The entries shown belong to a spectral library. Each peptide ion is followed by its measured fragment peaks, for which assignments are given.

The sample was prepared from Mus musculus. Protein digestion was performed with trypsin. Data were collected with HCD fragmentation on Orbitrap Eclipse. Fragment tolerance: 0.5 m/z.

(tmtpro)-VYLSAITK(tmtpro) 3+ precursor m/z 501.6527
- 230.3 | 13,
- 276.5 | 10,
- 290.4 | 6,
- 305.3 | 20,
- 323.2 | 10,
- 346.2 | 7,
- 348.2 | 6,
- 362.7 | 10,
- 375.4 | 30 (b4-H2O²⁺),
- 376.2 | 6,
- 376.8 | 13,
- 379.8 | 12,
- 380.5 | 9,
- 384.2 | 8 (b4²⁺),
- 388.3 | 16,
- 395.3 | 7,
- 396.8 | 8,
- 403.2 | 5,
- 404.5 | 40 (b1),
- 405.4 | 5 (b1 iso1),
- 410.8 | 6,
- 418.5 | 15,
- 433.2 | 6,
- 450.4 | 9,
- 451.4 | 76 (y1),
- 452.4 | 16 (y1 iso1),
- 465.9 | 7,
- 475.9 | 7,
- 476.6 | 6 (b6²⁺),
- 493.2 | 8,
- 527.2 | 6,
- 531.4 | 7,
- 548.5 | 14,
- 551.6 | 14,
- 552.5 | 100 (y2),
- 553.3 | 7 (y2 iso1),
- 562.3 | 6,
- 567.4 | 54 (b2),
- 568.5 | 6 (b2 iso1),
- 580.4 | 12,
- 582.3 | 6,
- 587.7 | 7,
- 630.7 | 9,
- 647.8 | 7,
- 652.8 | 7,
- 661.6 | 7,
- 665.6 | 23 (y3),
- 667.4 | 5,
- 679.5 | 7,
- 680.6 | 32 (b3),
- 695.6 | 8,
- 749.8 | 51,
- 767.6 | 27 (b4),
- 810.7 | 10,
- 813.4 | 6,
- 820.9 | 23,
- 838.7 | 48 (b5),
- 839.8 | 10 (b5 iso1),
- 841.7 | 5,
- 842.6 | 12,
- 843.6 | 7,
- 845.6 | 6,
- 846.7 | 8,
- 847.7 | 5
Confidence: 0.99

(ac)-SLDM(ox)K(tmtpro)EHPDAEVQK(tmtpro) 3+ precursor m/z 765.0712
- 213.2 | 10,
- 230.2 | 14,
- 233.3 | 7,
- 284.1 | 7,
- 305.2 | 13,
- 358.2 | 13 (b3),
- 388.3 | 24,
- 405.1 | 12,
- 413.2 | 22,
- 451.5 | 43 (y1),
- 452.3 | 10 (y1 iso1),
- 505.5 | 9,
- 545.7 | 17,
- 546.4 | 16,
- 556.7 | 24,
- 561.5 | 8,
- 562.4 | 14,
- 570.6 | 17,
- 579.5 | 42 (y2),
- 580.6 | 12 (y2 iso1),
- 588.6 | 28,
- 589.5 | 8,
- 602.6 | 17 (b7²⁺),
- 605.5 | 13,
- 614.5 | 10 (y8²⁺),
- 646.4 | 8 (y11³⁺),
- 676.6 | 14,
- 678.6 | 29 (y3),
- 679.8 | 9 (y3 iso1),
- 708.9 | 9,
- 738.4 | 10,
- 744.2 | 100 (b10²⁺),
- 747.5 | 7,
- 759.6 | 7,
- 776.7 | 16,
- 807.7 | 18 (y4),
- 808.9 | 8,
- 826.6 | 7,
- 873.7 | 15,
- 878.6 | 17 (y5),
- 879.3 | 8,
- 920.9 | 10,
- 937.5 | 8 (b5),
- 993.7 | 9 (y6),
- 994.8 | 9,
- 1002.8 | 28,
- 1003.7 | 22,
- 1035.1 | 31,
- 1036.0 | 22,
- 1036.9 | 26,
- 1037.7 | 15,
- 1038.4 | 29,
- 1066.8 | 20 (b6),
- 1067.6 | 28,
- 1068.4 | 13,
- 1068.9 | 9,
- 1069.9 | 18,
- 1090.9 | 64 (y7),
- 1091.8 | 30 (y7 iso1),
- 1092.9 | 7,
- 1111.9 | 8,
- 1139.9 | 16,
- 1140.9 | 9,
- 1204.9 | 8
Confidence: 0.99

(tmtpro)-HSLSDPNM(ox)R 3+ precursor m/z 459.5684
- 201.2 | 4,
- 207.1 | 4,
- 207.7 | 49,
- 208.3 | 4,
- 212.1 | 5,
- 221.7 | 53 (b1²⁺),
- 222.4 | 3,
- 230.7 | 3,
- 235.2 | 5,
- 242.3 | 8,
- 249.2 | 3,
- 250.2 | 4,
- 251.3 | 23,
- 256.2 | 26,
- 256.8 | 4,
- 258.2 | 5,
- 265.2 | 36 (b2²⁺),
- 267.2 | 9 (y4²⁺),
- 295.3 | 3,
- 298.8 | 20,
- 305.3 | 12 (y2-NH3),
- 307.9 | 9,
- 312.6 | 6,
- 313.4 | 4,
- 322.0 | 8,
- 323.1 | 3,
- 338.3 | 3,
- 344.6 | 4,
- 356.3 | 7,
- 365.2 | 6,
- 372.2 | 6,
- 393.7 | 4,
- 400.2 | 5,
- 414.2 | 27,
- 422.8 | 8 (b5²⁺),
- 427.6 | 4,
- 432.4 | 5,
- 436.1 | 5,
- 441.2 | 7,
- 442.4 | 37 (b1),
- 443.4 | 4 (b1 iso1),
- 447.5 | 4,
- 451.3 | 4,
- 452.3 | 13,
- 453.8 | 4,
- 469.3 | 100,
- 470.3 | 13,
- 490.5 | 5,
- 497.5 | 8,
- 499.6 | 3,
- 501.3 | 5,
- 505.4 | 3,
- 511.3 | 13 (b2-H2O),
- 516.3 | 3,
- 529.4 | 28 (b2),
- 533.3 | 33 (y4),
- 534.4 | 5 (y4 iso1),
- 584.5 | 6,
- 608.3 | 3,
- 648.4 | 3 (y5),
- 671.6 | 28,
- 735.5 | 11 (y6),
- 784.4 | 3,
- 871.5 | 6
Confidence: 0.99